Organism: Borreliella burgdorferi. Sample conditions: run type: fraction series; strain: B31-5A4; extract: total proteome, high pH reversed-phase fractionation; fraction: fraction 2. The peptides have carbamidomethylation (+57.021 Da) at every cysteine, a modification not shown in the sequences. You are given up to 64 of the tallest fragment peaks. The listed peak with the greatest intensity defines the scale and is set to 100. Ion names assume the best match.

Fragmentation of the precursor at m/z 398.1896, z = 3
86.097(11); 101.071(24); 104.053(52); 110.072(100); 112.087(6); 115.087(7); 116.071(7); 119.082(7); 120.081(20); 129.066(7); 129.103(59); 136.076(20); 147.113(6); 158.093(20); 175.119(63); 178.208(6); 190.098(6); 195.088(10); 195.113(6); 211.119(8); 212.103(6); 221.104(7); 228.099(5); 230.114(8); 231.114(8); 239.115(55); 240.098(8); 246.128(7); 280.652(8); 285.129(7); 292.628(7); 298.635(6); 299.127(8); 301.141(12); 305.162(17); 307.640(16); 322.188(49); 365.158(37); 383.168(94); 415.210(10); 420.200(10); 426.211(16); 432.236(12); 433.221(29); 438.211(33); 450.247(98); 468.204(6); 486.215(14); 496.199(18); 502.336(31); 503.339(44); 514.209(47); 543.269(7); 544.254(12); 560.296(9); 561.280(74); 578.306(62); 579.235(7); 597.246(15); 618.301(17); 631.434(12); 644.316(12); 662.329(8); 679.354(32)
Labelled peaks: none made
Plausible peptides: unassigned